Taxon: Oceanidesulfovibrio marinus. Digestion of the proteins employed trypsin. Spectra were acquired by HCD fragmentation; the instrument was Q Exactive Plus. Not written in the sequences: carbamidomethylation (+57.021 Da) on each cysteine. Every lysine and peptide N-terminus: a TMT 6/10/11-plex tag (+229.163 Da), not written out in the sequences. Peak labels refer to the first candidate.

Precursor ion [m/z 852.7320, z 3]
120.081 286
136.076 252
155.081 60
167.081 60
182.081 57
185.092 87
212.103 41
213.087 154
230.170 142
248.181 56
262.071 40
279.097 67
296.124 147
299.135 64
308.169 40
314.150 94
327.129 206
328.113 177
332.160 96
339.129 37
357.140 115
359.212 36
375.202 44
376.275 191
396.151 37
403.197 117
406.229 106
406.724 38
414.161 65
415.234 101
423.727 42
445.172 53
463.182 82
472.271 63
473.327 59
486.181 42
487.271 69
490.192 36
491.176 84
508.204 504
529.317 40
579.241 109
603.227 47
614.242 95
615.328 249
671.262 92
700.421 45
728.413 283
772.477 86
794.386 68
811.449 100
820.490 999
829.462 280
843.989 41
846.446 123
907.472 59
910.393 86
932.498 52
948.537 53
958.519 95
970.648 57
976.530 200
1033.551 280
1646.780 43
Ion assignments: 182.081 y1 +Y; 296.124 y2 +N; 508.204 y4 +PD; 579.241 y5 +A; 910.393 y8 +PSF; 359.212 b1 +E; 487.271 b2 +Q; 615.328 b3 +Q; 728.413 b4 +I; 829.462 b5 +T; 976.530 b6 +F; 1033.551 b7 +G; 1646.780 b13; 279.097 y2-NH3; 490.192 y4-H2O; 491.176 y4-NH3; 811.449 b5-H2O; 958.519 b6-H2O; 700.421 a4; 948.537 a6; 155.081 GP internal; 167.081 PS-H2O internal; 185.092 PS internal; 212.103 GPG internal; 213.087 PD internal; 299.135 GPGS internal; 314.150 PSF-H2O internal; 327.129 PDN internal; 332.160 PSF internal; 357.140 PGSD internal; 403.197 TFGP internal; 486.181 PGSDE internal; 614.242 PGSDEQ internal; 120.081 immonium F; 136.076 immonium Y; 230.170 tag ion
Candidate: EQQITFGPGSDEQPSFAPDNY (high, 99%)
PTMs: only the fixed ones
Chemical formula: C110[13C]4H163N26[15N]O40
Calculated mass: 2555.1655 Da
Explained intensity: 62%
Bonds covered: 12 of 20
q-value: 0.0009
Organism: Oceanidesulfovibrio marinus
Measured neutral mass: 2555.174 Da
Cleavage: one end was not made by the enzyme